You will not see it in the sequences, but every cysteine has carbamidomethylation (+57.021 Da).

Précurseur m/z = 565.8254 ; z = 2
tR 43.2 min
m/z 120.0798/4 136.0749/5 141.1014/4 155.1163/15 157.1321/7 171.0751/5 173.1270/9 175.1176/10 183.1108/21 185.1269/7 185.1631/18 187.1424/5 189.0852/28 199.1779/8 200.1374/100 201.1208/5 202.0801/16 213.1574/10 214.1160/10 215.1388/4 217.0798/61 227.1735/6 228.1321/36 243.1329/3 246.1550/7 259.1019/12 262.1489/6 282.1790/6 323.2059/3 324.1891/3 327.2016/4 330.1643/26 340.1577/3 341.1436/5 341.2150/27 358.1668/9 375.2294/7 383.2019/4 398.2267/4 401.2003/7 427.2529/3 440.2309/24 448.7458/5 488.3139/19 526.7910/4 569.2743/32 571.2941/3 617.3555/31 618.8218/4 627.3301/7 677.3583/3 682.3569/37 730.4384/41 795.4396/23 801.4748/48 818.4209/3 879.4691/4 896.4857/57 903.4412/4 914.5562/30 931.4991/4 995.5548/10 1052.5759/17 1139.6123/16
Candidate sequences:
* SELALELISR: 99%
Modifications: none
Chemical formula: C49H87N13O17
Precursor mass error: +1.7 ppm
Matched intensity: 33%
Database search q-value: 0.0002
Precursor neutral mass: 1129.636 Da
Peak assignments:
y1: 175.1176
y2: 262.1489
y3: 375.2294
y4: 488.3139
y5: 617.3555
y6: 730.4384
y7: 801.4748
y8: 914.5562
b2: 217.0798
b3: 330.1643
b4: 401.2003
a2: 189.0852
int. ELAL: 427.2529

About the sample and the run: Protease for the digest: trypsin. Note that the data were acquired on Orbitrap Exploris 480 with HCD fragmentation.